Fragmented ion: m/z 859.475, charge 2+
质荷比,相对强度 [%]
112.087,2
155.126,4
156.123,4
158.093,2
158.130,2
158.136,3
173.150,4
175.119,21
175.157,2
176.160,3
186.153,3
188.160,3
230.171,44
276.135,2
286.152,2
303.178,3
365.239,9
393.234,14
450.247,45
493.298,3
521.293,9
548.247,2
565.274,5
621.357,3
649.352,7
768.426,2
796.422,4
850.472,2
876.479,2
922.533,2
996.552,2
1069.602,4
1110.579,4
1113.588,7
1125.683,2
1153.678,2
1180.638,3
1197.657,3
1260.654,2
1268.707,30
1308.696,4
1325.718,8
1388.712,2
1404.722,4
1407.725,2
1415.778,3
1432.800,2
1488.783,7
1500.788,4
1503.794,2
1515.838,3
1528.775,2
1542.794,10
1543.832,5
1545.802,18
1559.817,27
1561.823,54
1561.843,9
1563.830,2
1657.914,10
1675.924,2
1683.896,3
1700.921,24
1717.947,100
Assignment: (+229.16)-YQQFK(+229.16)DFQR
Confidence: 99%
Other candidates: none found
Share of listed intensity explained: 60%
Backbone bonds with an ion: 8 of 8
Measured neutral mass: 1716.935 Da
Residues whose order the peaks leave open: none
Fragment annotation:
- 175.119: y1
- 303.178: y2
- 450.247: y3
- 565.274: y4
- 922.533: y5
- 1069.602: y6
- 1197.657: y7
- 1325.718: y8
- 393.234: b1
- 521.293: b2
- 649.352: b3
- 796.422: b4
- 1153.678: b5
- 1268.707: b6
- 1415.778: b7
- 1543.832: b8
- 158.093: y1-NH3
- 286.152: y2-NH3
- 548.247: y4-NH3
- 1180.638: y7-NH3
- 1308.696: y8-NH3
- 365.239: a1
- 493.298: a2
- 621.357: a3
- 768.426: a4
- 1125.683: a5
- 1515.838: a8
- 850.472: precursor-H2O^2+
- 1717.947: precursor
- 112.087: R-NH3 immonium
- 230.171: intact tag

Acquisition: Origin (species): Homo sapiens. Sample conditions: strain: iPSC line with NKX2-1 GFP and SFTPC tdTomato reporters; material: iPSC-derived alveolar epithelial type 2 cells; genotype: doxycycline-inducible KRAS G12D in AAVS1; extract: whole proteome; tmt mix: doxycycline vs vehicle. For digestion, trypsin was used. The measurements were made on Q Exactive HF-X. The software merged each recognised isotope cluster into one peak at charge 1.